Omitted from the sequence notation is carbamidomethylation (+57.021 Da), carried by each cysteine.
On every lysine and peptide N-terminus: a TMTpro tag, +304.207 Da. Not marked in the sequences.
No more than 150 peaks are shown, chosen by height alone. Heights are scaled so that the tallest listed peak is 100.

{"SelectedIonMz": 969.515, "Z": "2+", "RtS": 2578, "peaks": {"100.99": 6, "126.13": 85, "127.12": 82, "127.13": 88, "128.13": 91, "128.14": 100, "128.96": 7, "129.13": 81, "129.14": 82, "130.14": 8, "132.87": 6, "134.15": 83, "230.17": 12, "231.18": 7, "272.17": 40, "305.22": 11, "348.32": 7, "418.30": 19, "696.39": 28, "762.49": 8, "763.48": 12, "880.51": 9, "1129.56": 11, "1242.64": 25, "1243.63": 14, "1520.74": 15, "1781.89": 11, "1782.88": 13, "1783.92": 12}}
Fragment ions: 272.17 y2+ +PR, 1129.56 y11+, 1242.64 y12+ +L, 1520.74 y14+ +YD, 418.30 b1+ +L, 696.39 b3+ +YD, 305.22 tag ion, 126.13 reporter ion, 127.12 reporter ion, 127.13 reporter ion, 128.13 reporter ion, 128.14 reporter ion, 129.13 reporter ion, 129.14 reporter ion, 130.14 reporter ion, 134.15 reporter ion
Peptide call: LYDLAGPSSIESEPR (prob. 0.90)
Chemical formula: C79[13C]7H137N19[15N]2O29 | Calculated mass: 1937.0067 Da | Explained intensity: 87% | Backbone bonds with an ion: 4 of 14 | Protein match: Brefeldin A-inhibited guanine nucleotide-exchange protein 3 (Arfgef3, Q3UGY8) | Position in protein: 376-390 | Taxon: Mus musculus | Neutral mass: 1937.015 Da | Residues whose order the peaks leave open: Y2-D3, A5-E13, P14-R15

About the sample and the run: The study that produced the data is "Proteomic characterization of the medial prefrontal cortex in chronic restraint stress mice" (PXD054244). In terms of species, the sample is from Mus musculus. Medial prefrontal cortex lysed in SDS buffer with protease inhibitors, reduced with DTT, alkylated with iodoacetamide, acetone precipitated, digested, TMT labelled; LC-MS/MS on Orbitrap Fusion Lumos. Experimental condition: material: medial prefrontal cortex. Proteins were proteolysed with trypsin. Spectra from Orbitrap Fusion Lumos.